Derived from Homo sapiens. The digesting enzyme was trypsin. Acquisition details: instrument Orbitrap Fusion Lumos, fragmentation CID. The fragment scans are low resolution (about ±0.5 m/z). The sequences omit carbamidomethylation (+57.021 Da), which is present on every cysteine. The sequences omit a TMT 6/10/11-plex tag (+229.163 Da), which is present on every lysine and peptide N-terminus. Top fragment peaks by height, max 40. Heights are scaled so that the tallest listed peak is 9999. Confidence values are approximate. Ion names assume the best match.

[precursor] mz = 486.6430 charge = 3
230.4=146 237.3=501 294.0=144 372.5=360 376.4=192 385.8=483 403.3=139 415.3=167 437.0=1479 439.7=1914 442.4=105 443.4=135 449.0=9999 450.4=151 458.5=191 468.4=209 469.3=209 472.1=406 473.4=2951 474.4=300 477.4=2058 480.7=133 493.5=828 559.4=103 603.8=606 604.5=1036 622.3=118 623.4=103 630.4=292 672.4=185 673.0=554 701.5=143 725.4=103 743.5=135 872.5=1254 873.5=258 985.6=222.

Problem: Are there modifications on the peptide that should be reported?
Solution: No, there is none to report.

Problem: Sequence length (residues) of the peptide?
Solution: Length: 9 residues.

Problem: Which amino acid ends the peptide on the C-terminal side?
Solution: Lysine, written K.

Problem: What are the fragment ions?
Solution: 473.4 y2 | 237.3 y2++ | 630.4 b4 | 743.5 b5 | 872.5 b6 | 437.0 b6++ | 985.6 b7 | 493.5 b7++ | 474.4 y2 iso1 | 873.5 b6 iso1

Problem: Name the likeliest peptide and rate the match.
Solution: GLMVLELPK (prob. 99%)

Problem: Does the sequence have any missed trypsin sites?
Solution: None.